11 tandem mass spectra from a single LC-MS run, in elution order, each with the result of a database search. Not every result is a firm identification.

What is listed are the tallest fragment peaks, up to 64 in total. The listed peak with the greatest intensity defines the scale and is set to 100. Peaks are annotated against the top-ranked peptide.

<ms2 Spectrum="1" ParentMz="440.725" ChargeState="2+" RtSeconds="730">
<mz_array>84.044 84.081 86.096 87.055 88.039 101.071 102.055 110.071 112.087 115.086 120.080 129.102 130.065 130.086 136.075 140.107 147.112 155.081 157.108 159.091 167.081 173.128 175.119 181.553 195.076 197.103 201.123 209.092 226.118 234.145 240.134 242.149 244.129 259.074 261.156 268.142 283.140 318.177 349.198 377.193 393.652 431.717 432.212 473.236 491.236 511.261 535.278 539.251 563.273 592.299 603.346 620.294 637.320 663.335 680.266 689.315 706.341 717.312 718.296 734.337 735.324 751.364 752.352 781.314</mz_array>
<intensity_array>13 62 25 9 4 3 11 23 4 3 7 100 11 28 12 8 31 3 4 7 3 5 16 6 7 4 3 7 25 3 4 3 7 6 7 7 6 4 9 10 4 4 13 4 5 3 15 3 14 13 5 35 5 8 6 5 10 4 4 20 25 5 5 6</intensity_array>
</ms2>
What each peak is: immonium K-NH3 (84.081) | immonium N (87.055) | immonium R-NH3 (112.087) | y1-H2O+ (129.102) | y1-NH3+ (130.086) | immonium Y (136.075) | y1+ (147.112) | immonium W (159.091) | b2-NH3+ (197.103) | y2-NH3+ (244.129) | y2+ (261.156) | y3+ (318.177) | a3+ (349.198) | b3+ (377.193) | precursor-H2O++ (431.717) | precursor-NH3++ (432.212) | a4+ (535.278) | b4+ (563.273) | a5+ (592.299) | b5+ (620.294) | a6+ (706.341) | b6-NH3+ (717.312) | b6+ (734.337)
ID: RGYWGNK
Chance of being right: 99%

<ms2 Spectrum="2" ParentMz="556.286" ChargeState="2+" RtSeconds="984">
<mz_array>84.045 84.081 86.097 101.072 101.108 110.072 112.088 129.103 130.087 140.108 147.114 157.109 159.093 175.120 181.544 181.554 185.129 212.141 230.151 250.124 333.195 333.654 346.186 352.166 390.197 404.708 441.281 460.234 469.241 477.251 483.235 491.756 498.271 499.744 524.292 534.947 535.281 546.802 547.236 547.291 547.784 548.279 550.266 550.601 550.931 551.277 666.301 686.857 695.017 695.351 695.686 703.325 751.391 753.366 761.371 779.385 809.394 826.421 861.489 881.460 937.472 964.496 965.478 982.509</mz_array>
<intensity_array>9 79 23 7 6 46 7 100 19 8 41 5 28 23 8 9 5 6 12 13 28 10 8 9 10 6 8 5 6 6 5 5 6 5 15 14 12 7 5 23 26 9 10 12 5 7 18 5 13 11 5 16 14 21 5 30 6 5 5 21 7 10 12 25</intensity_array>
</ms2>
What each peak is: immonium E-H2O (84.045) | immonium K-NH3 (84.081) | immonium L/I (86.097) | a1+ (101.072) | immonium K (101.108) | immonium H (110.072) | immonium R-NH3 (112.088) | y1-H2O+ (129.103) | y1-NH3+ (130.087) | y1+ (147.114) | immonium W (159.093) | y2+ (333.195) | b5++ (333.654) | b6++ (390.197) | b7++ (483.235) | b5+ (666.301) | y5-NH3+ (695.351) | a6+ (751.391) | b6-H2O+ (761.371) | b6+ (779.385)
ID: QDREHLWK
Chance of being right: 85%

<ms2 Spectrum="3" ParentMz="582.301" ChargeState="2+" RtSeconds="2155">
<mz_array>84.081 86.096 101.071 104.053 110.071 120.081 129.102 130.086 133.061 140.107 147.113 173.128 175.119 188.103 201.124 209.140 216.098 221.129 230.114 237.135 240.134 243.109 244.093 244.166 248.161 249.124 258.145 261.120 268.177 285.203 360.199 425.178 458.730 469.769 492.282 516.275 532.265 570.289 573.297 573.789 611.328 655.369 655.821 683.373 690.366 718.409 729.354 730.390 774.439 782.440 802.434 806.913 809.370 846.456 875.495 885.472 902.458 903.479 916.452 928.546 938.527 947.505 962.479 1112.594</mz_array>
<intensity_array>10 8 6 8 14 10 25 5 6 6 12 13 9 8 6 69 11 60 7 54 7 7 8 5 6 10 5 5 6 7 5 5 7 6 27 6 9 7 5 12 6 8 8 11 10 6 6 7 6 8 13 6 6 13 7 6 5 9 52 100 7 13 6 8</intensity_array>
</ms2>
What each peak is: immonium K-NH3 (84.081) | immonium Q (101.071) | immonium F (120.081) | y1+ (133.061) | y2-H2O+ (243.109) | y2-NH3+ (244.093) | y2+ (261.120) | b2-NH3+ (268.177) | b2+ (285.203) | b8++ (516.275) | precursor-H2O++ (573.297) | precursor-NH3++ (573.789) | b5+ (655.369) | a6+ (774.439) | b6+ (802.434) | a7+ (875.495) | b7-H2O+ (885.472) | b7+ (903.479)
ID: KRPSWFTQN
Chance of being right: 90%

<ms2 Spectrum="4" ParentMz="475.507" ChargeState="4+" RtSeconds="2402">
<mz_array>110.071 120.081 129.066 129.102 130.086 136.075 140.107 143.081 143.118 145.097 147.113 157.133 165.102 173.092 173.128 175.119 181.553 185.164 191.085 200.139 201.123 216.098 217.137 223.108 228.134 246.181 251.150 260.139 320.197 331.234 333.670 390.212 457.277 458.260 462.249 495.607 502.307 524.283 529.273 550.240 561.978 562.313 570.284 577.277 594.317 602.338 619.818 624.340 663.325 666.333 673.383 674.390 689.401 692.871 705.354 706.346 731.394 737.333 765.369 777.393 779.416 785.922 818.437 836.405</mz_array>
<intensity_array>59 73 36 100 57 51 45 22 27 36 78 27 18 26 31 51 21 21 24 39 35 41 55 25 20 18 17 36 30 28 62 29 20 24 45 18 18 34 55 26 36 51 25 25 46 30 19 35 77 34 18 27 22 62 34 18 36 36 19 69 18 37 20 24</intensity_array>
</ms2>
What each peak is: immonium H (110.071) | y1-H2O+ (129.102) | y1-NH3+ (130.086) | immonium Y (136.075) | y1+ (147.113) | b2+ (216.098) | y2+ (246.181) | y11+++ (462.249) | y8++ (502.307) | y13+++ (524.283) | y14+++ (561.978) | y14+++ isotope (562.313) | y10++ (624.340) | y11++ (692.871) | y13++ (785.922)
ID: TNLSVHEDKNRVPYVK
Chance of being right: 90%

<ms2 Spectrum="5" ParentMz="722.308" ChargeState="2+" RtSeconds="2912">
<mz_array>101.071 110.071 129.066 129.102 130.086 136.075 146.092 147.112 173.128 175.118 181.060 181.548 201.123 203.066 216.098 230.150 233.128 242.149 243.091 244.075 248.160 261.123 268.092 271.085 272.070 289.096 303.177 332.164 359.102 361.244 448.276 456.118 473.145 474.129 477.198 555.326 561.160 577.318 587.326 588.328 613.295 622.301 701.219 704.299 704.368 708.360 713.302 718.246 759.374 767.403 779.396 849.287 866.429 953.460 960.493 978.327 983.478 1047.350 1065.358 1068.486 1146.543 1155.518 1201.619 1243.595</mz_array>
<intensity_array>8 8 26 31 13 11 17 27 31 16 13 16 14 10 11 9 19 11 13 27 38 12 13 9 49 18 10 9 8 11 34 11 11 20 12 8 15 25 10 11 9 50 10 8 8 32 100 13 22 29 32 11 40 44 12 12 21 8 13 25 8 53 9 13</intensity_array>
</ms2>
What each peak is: a1+ (101.071) | y1-H2O+ (129.102) | y1-NH3+ (130.086) | y1+ (147.112) | int(SL-CO) (173.128) | int(SL) (201.123) | int(SD) (203.066) | y2-H2O+ (230.150) | y2+ (248.160) | b2-H2O+ (271.085) | b2-NH3+ (272.070) | b2+ (289.096) | b3-NH3+ (359.102) | y3+ (361.244) | y4+ (448.276) | b4-H2O+ (473.145) | b4-NH3+ (474.129) | b5-NH3+ (561.160) | y5+ (577.318) | y6+ (708.360) | precursor-H2O++ (713.302) | b7-H2O+ (718.246) | y7+ (779.396) | b8-H2O+ (849.287) | y8+ (866.429) | y9+ (953.460) | b9-H2O+ (978.327) | b10-H2O+ (1065.358) | y10+ (1068.486) | y11+ (1155.518)
ID: QC[+57.0215]SDSSAMESLTK
Chance of being right: 99%

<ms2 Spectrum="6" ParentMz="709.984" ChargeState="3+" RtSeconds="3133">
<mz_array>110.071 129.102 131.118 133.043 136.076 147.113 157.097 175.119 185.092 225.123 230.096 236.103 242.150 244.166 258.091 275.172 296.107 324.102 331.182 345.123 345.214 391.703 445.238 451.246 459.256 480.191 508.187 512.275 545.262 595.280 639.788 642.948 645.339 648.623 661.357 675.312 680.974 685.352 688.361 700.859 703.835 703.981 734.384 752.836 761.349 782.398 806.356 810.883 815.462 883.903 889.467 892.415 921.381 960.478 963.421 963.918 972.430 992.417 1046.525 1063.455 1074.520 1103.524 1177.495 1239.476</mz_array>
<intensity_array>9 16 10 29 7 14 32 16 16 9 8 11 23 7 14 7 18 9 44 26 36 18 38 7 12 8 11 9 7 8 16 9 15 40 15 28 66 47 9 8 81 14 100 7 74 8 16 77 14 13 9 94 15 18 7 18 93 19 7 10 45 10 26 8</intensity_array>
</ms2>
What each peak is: immonium C(cam) (133.043) | immonium Y (136.076) | a2+ (157.097) | y1+ (175.119) | b2+ (185.092) | int(PC[+57.0215]-CO) (230.096) | int(PC[+57.0215]) (258.091) | int(C[+57.0215]Y-CO) (296.107) | int(C[+57.0215]Y) (324.102) | y5++ (331.182) | b3+ (345.123) | y7++ (445.238) | a4+ (480.191) | b4+ (508.187) | y4-NH3+ (545.262) | y14+++ (595.280) | y10++ (639.788) | y15+++ (648.623) | y5+ (661.357) | y16+++ (680.974) | y11++ (703.835) | precursor-H2O+++ (703.981) | y12-NH3++ (752.836) | y12++ (761.349) | y13++ (810.883) | y14-NH3++ (883.903) | y7+ (889.467) | y14++ (892.415) | y15-H2O++ (963.421) | y15-NH3++ (963.918) | y15++ (972.430) | b10+ (1239.476)
ID: SPC[+57.0215]YVDKNC[+57.0215]DLDVAC[+57.0215]RR
Chance of being right: 99%
Further peaks fit a co-eluting peptide: VRYSLDPENPTK, charge 2, m/z 709.87; its peaks: y1+ (147.113) | y3+ (345.214) | y4+ (459.256) | y6+ (685.352) | b6+ (734.384) | b8+ (960.478) | b9+ (1074.520)

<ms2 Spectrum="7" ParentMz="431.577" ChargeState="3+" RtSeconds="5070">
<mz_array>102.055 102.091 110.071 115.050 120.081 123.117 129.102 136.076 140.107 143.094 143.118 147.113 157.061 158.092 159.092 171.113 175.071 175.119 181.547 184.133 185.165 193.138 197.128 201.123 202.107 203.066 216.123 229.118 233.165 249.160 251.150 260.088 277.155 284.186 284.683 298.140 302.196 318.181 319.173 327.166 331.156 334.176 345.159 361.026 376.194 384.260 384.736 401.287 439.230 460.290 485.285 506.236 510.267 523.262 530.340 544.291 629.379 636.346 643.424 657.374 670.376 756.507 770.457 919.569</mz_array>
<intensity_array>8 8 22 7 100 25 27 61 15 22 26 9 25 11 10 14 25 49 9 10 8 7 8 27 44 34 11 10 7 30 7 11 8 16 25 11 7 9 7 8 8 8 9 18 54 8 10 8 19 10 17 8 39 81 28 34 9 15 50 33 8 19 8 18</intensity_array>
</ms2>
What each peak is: immonium F (120.081) | y1-NH3+ (158.092) | y1+ (175.119) | int(LFG) (318.181) | y3+ (319.173) | int(IAC[+57.0215]) (345.159) | y4+ (376.194) | b4+ (384.260) | y5-NH3+ (506.236) | y5+ (523.262) | b5+ (544.291) | a6+ (629.379) | y6+ (636.346) | b6+ (657.374) | b7+ (770.457)
ID: KAIAC[+57.0215]LLFGGSR
Chance of being right: 99%

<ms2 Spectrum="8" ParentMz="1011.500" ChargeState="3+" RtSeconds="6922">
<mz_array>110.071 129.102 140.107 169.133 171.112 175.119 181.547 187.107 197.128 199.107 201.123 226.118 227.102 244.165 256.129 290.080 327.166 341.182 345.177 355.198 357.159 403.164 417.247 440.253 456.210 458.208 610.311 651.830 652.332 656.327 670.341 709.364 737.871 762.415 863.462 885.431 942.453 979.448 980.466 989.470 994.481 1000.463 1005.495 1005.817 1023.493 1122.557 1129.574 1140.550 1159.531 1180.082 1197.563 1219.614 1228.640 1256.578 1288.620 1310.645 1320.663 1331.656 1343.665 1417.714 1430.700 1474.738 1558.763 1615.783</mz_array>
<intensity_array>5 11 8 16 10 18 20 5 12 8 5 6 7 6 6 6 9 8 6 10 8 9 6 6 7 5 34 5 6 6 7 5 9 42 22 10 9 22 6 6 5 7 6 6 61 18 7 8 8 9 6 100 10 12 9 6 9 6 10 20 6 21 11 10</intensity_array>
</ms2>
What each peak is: int(PV-CO) (169.133) | int(TP-CO) (171.112) | y1+ (175.119) | b2+ (187.107) | int(PV) (197.128) | int(TP) (199.107) | int(TV) (201.123) | b3-H2O+ (226.118) | int(PE) (227.102) | int(GPT) (256.129) | b4-H2O+ (327.166) | b4+ (345.177) | int(PEK) (355.198) | int(PVC[+57.0215]) (357.159) | y3+ (417.247) | b5-H2O+ (440.253) | int(TPVC[+57.0215]) (458.208) | y10++ (610.311) | y11-H2O++ (651.830) | y11-H2O++ isotope (652.332) | b7-H2O+ (656.327) | int(PEKTVD) (670.341) | y12++ (709.364) | y13++ (737.871) | y6+ (762.415) | y7+ (863.462) | y18-NH3++ (994.481) | precursor-NH3+++ (1005.817) | y8+ (1023.493) | y9+ (1122.557) | b11+ (1129.574) | y21++ (1180.082) | y10+ (1219.614) | b12+ (1228.640) | y11+ (1320.663) | b13+ (1343.665) | y12+ (1417.714) | b14+ (1430.700) | y13+ (1474.738) | b15+ (1558.763) | b16+ (1615.783)
ID: VSGTLDTPEKTVDSQGPTPVC[+57.0215]TPTFLER
Chance of being right: 99%

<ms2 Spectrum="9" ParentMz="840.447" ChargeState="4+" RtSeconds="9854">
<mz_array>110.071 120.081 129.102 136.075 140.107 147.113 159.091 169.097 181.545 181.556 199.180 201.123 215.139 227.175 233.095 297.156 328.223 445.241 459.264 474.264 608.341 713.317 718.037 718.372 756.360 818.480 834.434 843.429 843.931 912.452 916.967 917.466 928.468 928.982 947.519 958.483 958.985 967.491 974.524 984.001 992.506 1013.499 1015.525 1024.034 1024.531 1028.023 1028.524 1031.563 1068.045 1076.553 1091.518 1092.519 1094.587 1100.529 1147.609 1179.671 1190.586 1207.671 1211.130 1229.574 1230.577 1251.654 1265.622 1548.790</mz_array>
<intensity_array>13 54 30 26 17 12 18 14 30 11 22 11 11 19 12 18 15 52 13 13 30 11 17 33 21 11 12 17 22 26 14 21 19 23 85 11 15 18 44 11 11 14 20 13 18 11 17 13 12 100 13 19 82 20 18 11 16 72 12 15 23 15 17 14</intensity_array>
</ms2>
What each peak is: immonium H (110.071) | immonium F (120.081) | b2-NH3+ (169.097) | int(LL-CO) (199.180) | y2-H2O+ (201.123) | int(TL) (215.139) | int(LL) (227.175) | int(PAQ) (297.156) | b9++ (474.264) | b6+ (608.341) | y20+++ (718.037) | y20+++ isotope (718.372) | b8+ (818.480) | y15++ (843.429) | y15++ isotope (843.931) | b9+ (947.519) | y18-NH3++ (984.001) | y18++ (992.506) | y19++ (1028.023) | y19++ isotope (1028.524) | y20-NH3++ (1068.045) | y20++ (1076.553) | b10+ (1094.587) | a11+ (1179.671) | b11+ (1207.671)
ID: KGPEPVPLEFIPAQGLLGRPGELC[+57.0215]AQHFTLS
Chance of being right: 90%
Further peaks fit a co-eluting peptide: IKWGDAGAEYVVESTGVFTTMEK, charge 3, m/z 840.08; its peaks: y1+ (147.113) | y6+ (756.360) | y8+ (912.452) | y9+ (1013.499) | b10+ (1091.518) | y10+ (1100.529) | b11+ (1190.586) | y11+ (1229.574)

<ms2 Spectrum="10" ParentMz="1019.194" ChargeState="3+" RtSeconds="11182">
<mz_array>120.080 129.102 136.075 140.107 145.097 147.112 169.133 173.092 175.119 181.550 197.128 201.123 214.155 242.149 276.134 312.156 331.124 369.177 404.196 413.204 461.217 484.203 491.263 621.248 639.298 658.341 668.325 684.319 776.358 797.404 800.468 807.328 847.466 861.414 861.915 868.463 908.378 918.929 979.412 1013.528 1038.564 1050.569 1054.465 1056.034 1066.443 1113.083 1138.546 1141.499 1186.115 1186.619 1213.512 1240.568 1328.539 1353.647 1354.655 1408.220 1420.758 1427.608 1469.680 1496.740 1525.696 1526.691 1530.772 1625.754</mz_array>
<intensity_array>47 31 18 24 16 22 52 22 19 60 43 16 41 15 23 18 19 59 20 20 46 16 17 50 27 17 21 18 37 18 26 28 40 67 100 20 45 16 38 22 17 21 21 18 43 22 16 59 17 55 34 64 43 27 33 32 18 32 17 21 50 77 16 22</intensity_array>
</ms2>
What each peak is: immonium F (120.080) | y1+ (175.119) | a2+ (214.155) | b2+ (242.149) | b6-NH3+ (668.325) | y7+ (868.463) | y19++ (1056.034) | y21++ (1186.115) | y13+ (1496.740)
ID: QITDNIFLTTAEVIAQQVSDKHLEEGR
Chance of being right: 60%
Further peaks fit a co-eluting peptide: TAFQEALDAAGDKLVVVDFSATWC[+57.0215]GPC[+57.0215]K, charge 3, m/z 1019.48; its peaks: y1+ (147.112) | b2+ (173.092) | y3+ (404.196) | y4+ (461.217) | y5+ (621.248) | y6+ (807.328) | y7+ (908.378) | y8+ (979.412) | y9+ (1066.443) | y10+ (1213.512) | y11+ (1328.539) | y12+ (1427.608) | b15+ (1530.772)

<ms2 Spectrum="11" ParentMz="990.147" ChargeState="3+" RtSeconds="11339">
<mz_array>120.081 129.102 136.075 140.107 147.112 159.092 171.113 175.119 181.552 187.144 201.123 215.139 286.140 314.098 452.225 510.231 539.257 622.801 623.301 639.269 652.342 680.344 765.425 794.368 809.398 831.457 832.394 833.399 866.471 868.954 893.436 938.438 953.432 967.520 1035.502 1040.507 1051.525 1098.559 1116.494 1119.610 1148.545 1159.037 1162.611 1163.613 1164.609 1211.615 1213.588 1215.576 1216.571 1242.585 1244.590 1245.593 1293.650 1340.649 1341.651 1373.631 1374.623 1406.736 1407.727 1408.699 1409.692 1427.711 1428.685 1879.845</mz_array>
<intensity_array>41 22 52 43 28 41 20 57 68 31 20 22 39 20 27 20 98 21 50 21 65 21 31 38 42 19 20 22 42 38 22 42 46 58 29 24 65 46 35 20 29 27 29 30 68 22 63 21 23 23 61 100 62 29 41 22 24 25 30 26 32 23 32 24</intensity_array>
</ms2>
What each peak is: immonium F (120.081) | immonium Y (136.075) | y1+ (175.119) | y3+ (452.225) | y4+ (539.257) | y5+ (652.342) | y6+ (765.425) | y7+ (866.471) | y8+ (967.520) | y9+ (1098.559) | b10+ (1211.615) | y10+ (1213.588) | b11+ (1340.649) | y11+ (1341.651) | y12+ (1428.685)
ID: IAENFKVFDFELSSQDMTTLLSYNR
Chance of being right: 99%
Further peaks fit a co-eluting peptide: DHSVAESLNYVASWNMSMLQTQDLVK, charge 3, m/z 989.47; its peaks: y1+ (147.112) | b5+ (510.231) | b6+ (639.269) | y7+ (831.457) | b9+ (953.432) | b10+ (1116.494) | y10+ (1162.611) | y11+ (1293.650) | b13+ (1373.631)

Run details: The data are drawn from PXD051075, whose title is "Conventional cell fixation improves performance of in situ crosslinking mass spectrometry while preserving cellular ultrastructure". Species listed for the study: Escherichia coli and Homo sapiens. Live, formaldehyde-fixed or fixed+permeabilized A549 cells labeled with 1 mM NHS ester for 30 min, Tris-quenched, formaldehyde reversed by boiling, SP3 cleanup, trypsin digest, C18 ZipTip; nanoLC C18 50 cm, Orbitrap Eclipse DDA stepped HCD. Conditions of this sample: strain: A549; material: cells; treatment: no fixation; dose: 1 mM labeling reagent; time: 30 min labeling; medium: Ham's F-12K with 10% FBS. Proteins were proteolysed with trypsin. The mass spectrometer used was Orbitrap Eclipse, with HCD as the fragmentation method.